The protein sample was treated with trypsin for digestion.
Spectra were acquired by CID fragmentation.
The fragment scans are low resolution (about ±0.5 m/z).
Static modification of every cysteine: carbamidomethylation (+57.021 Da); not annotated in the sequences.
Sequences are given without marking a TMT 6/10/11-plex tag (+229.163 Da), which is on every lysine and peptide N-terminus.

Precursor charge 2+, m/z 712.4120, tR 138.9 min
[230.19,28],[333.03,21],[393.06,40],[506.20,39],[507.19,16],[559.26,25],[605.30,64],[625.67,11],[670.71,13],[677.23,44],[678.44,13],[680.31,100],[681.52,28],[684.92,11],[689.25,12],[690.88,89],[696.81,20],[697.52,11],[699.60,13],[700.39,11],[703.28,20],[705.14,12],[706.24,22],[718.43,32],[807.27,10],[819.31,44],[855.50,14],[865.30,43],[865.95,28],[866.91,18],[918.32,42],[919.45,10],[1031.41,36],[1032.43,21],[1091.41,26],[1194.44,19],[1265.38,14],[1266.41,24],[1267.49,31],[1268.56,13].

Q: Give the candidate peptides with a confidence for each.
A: YLVIFPEGTR [0.99]

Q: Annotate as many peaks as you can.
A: 333.03: y3; 393.06: b1; 506.20: b2; 507.19: b2 isotope; 559.26: y5; 605.30: b3; 689.25: y6-NH3; 703.28: parent-H2O 2+; 706.24: y6; 718.43: b4; 819.31: y7; 865.30: b5; 918.32: y8; 919.45: y8 isotope; 1031.41: y9; 1032.43: y9 isotope; 1091.41: b7

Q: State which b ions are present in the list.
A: b1, b2, b3, b4, b5 and b7.